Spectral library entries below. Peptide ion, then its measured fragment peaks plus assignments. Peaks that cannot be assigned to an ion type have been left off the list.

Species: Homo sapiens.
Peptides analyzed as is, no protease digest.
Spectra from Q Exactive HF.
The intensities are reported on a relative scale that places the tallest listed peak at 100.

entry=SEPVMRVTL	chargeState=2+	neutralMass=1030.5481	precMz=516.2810
72.081 : 18.3 = imm(V),
74.061 : 12.1 = imm(T),
84.045 : 13.9 = imm(E-18),
86.097 : 75.4 = imm(L/I),
102.055 : 11.1 = imm(E),
104.053 : 9.1 = imm(M),
132.102 : 29.1 = y1,
169.133 : 78.7 = PV-28 internal,
189.087 : 100.0 = a2,
197.128 : 29.4 = PV internal,
201.123 : 4.6 = VT internal,
215.140 : 2.8 = y2-18,
217.082 : 48.1 = b2,
233.149 : 7.9 = y2,
408.243 : 44.6 = y7(2+),
484.270 : 9.1 = PVMR internal,
488.321 : 6.8 = y4,
583.338 : 5.8 = PVMRV internal,
619.359 : 79.3 = y5,
684.389 : 8.8 = PVMRVT internal,
701.400 : 3.0 = y6-17,
718.427 : 59.0 = y6,
797.467 : 2.9 = y7-18,
798.452 : 2.5 = y7-17,
815.479 : 97.1 = y7
//
Probability correct: 0.99

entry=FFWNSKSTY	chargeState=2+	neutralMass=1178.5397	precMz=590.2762
84.081 : 12.2 = imm(K-17),
87.056 : 1.9 = imm(N),
120.081 : 100.0 = imm(F),
136.075 : 15.0 = imm(Y),
159.091 : 20.8 = imm(W),
171.076 : 1.9 = ST-18 internal,
182.081 : 6.9 = y1,
189.086 : 3.0 = ST internal,
198.124 : 2.6 = SK-18 internal,
216.134 : 8.7 = SK internal,
267.148 : 29.4 = a2,
295.142 : 5.3 = b2,
301.128 : 4.4 = WN internal,
306.158 : 1.7 = FW-28 internal,
330.177 : 1.8 = NSK internal,
334.153 : 2.7 = FW internal,
481.218 : 2.0 = b3,
498.251 : 3.5 = y4,
585.283 : 5.4 = y5,
699.326 : 3.1 = y6,
885.401 : 2.5 = y7
//
Probability correct: 0.99